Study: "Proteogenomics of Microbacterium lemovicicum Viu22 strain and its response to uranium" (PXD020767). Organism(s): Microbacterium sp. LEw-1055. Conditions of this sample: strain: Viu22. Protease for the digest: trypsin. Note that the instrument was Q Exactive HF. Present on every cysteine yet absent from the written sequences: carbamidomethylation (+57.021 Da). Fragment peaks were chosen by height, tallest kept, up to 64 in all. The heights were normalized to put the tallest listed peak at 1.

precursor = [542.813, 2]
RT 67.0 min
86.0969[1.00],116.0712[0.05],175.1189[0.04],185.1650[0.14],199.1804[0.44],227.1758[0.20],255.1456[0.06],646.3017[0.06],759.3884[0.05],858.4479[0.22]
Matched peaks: 175.1189 = y1; 646.3017 = y5; 759.3884 = y6; 858.4479 = y7; 227.1758 = b2; 255.1456 = y2-NH3; 199.1804 = a2; 86.0969 = imm(L/I)
Suggested sequence: IIVIEMNPR
Assignment confidence: likely, 75%
Alternatives: LIVIEMNPR (unlikely, 20%)
Leucine and isoleucine cannot be told apart here.
Observed mass: 1083.611 Da